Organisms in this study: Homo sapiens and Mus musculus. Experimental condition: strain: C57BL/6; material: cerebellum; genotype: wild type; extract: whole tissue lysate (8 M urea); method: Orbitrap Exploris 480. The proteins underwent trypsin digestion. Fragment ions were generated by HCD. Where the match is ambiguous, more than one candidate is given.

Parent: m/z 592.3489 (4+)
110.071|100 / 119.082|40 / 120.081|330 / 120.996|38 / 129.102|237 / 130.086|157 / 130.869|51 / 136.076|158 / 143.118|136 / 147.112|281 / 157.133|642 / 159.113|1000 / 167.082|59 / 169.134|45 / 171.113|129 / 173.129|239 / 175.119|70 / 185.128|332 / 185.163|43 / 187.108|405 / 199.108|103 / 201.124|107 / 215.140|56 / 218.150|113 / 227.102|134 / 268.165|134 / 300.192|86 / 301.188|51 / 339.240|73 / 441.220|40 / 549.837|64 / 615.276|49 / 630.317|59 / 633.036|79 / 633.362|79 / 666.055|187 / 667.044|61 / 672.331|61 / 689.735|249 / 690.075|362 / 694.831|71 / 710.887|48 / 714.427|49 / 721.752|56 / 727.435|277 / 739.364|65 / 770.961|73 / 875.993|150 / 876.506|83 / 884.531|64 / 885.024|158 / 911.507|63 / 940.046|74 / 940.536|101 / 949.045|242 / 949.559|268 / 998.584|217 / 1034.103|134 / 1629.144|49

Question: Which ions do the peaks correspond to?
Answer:
mz,ion
147.112,y1 +K
159.113,y3²⁺ +AV
549.837,y9²⁺
714.427,y12²⁺ +TLD
770.961,y13²⁺ +L
884.531,y15²⁺ +NL
949.045,y16²⁺ +E
633.036,y16³⁺
998.584,y17²⁺ +V
666.055,y17³⁺
1034.103,y18²⁺ +A
689.735,y18³⁺
727.435,y19³⁺ +L
187.108,b2 +SV
300.192,b3 +L
129.102,y1-H2O
130.086,y1-NH3
940.046,y16-H2O²⁺
940.536,y16-NH3²⁺
143.118,internal-AV-CO
157.133,internal-LA-CO
171.113,internal-AV
185.128,internal-LA
215.140,internal-LT
690.075,y18³⁺ isotope

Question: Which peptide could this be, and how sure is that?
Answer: SVLAVENLLTLDRLRQEVAVK
Certainty: high

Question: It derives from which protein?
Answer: Kinesin-like protein KIF13B (KIF13B, Q9NQT8, Homo sapiens), residues 1346 to 1366; the same sequence is also encoded elsewhere (other genes: 1).

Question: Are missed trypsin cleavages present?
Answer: The count is 2, after R13 and R15.